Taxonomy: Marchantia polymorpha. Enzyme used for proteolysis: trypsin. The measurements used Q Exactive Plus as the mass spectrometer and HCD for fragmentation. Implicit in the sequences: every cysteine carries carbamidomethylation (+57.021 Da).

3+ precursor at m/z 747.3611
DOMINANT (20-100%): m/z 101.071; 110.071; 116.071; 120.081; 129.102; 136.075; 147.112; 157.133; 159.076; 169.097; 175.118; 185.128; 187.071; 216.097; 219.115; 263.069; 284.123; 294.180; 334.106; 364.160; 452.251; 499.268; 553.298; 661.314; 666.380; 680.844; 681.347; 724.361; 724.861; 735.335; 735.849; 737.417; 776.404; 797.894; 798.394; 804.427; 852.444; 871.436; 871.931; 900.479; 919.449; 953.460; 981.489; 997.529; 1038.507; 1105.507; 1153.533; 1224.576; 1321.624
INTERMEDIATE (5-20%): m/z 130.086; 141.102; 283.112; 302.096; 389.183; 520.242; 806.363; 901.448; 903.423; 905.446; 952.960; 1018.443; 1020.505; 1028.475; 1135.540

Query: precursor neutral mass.
The neutral mass is 2239.061 Da, from (m/z − 1.00728) × 3.

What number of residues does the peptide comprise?
21 amino acid residues.

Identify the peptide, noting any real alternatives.
LASQKFEDPADGEDALTGTFK
Assignment confidence: 99%

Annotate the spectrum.
147.11 -> y(1); 294.18 -> y(2); 452.25 -> y(4); 553.30 -> y(5); 666.38 -> y(6); 737.42 -> y(7); 852.44 -> y(8); 981.49 -> y(9); 1038.51 -> y(10); 1153.53 -> y(11); 1224.58 -> y(12); 1321.62 -> y(13); 661.31 -> y(13)²⁺; 1028.48 -> y(19)²⁺; 185.13 -> b(2); 804.43 -> b(7); 919.45 -> b(8); 129.10 -> y(1)-H2O; 130.09 -> y(1)-NH3; 1020.51 -> y(10)-H2O; 157.13 -> a(2); 141.10 -> internal-PA-CO; 159.08 -> internal-AS; 169.10 -> internal-PA; 187.07 -> internal-AD; 216.10 -> internal-SQ; 284.12 -> internal-DPA; 302.10 -> internal-DGE; 520.24 -> internal-KFED; 101.07 -> imm(Q); 120.08 -> imm(F)

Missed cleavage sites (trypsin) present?
Missed sites: 1, after K5.

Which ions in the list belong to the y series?
y1, y2, y4, y5, y6, y7, y8, y9, y10, y11, y12, y13 and y19.

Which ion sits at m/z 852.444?
The ion at m/z 852.444 is y(8), corresponding to the last 8 residues (DALTGTFK), charge 1+.